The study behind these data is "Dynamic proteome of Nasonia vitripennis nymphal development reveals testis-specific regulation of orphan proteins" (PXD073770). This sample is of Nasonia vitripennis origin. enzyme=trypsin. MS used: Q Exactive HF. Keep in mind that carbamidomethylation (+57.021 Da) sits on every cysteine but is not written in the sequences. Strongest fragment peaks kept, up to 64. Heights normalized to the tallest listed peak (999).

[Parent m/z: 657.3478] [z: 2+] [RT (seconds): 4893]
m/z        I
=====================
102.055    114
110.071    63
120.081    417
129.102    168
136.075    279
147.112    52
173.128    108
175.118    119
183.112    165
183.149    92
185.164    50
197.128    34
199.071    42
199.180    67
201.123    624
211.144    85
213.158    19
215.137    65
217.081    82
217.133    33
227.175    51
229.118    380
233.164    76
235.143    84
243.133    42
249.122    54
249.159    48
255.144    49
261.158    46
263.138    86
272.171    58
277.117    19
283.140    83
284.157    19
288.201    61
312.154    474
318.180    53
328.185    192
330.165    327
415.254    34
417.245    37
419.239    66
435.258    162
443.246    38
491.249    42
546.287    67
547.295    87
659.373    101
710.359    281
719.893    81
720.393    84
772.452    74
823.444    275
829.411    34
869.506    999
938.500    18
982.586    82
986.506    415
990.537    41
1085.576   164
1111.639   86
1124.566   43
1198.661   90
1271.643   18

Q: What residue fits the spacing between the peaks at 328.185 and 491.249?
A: The interval measures 163.064 and matches tyrosine (Y), residue mass 163.063.

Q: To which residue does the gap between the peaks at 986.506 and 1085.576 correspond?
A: Peak-to-peak difference 99.070; matches valine (V), residue mass 99.068.

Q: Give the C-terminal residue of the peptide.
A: R = arginine.

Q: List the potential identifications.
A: DIVYLYQFPR (99%)

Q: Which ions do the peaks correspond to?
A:
120.081: imm. F
136.075: imm. Y
175.118: y1
185.164: internal IV-CO
201.123: a2
213.158: internal IV
229.118: b2
235.143: internal VY-CO
255.144: y2-NH3
263.138: internal VY
272.171: y2
328.185: b3
419.239: y3
491.249: b4
547.295: y4
710.359: y5
823.444: y6
986.506: y7
1085.576: y8
1198.661: y9
Likely interfering peptide: ISELPLIEELR, 2+, precursor 656.38. Ions: y2 288.201, b3 330.165, y3 417.245, b4 443.246, y4 546.287, y5 659.373, y6 772.452, y7 869.506, y8 982.586, y9 1111.639